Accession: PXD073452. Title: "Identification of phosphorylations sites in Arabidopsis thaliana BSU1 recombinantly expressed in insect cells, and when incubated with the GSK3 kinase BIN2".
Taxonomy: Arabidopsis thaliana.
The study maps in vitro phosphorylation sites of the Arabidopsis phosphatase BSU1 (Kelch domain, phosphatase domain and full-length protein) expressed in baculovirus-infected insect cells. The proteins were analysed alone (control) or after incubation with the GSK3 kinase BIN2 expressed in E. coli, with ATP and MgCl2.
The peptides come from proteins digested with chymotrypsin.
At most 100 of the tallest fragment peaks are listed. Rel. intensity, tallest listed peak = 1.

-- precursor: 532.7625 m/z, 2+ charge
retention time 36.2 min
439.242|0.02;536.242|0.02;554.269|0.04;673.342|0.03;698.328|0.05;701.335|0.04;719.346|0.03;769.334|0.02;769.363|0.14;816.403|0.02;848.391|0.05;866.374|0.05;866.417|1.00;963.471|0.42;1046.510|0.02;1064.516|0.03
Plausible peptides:
1. TPPANRDFF: 0.99
Molecular formula: C49H69N13O14
Precursor error: +1.6 ppm
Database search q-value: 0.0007
Observed mass: 1063.510 Da
Residues whose order the peaks leave open: N5-F9
Ions assigned: y5 = 698.328, y6 = 769.363, y7 = 866.417, y8 = 963.471, y7-H2O = 848.391, prec = 1064.516, internal-PANR = 439.242, internal-PANRD = 554.269, internal-PANRDF = 701.335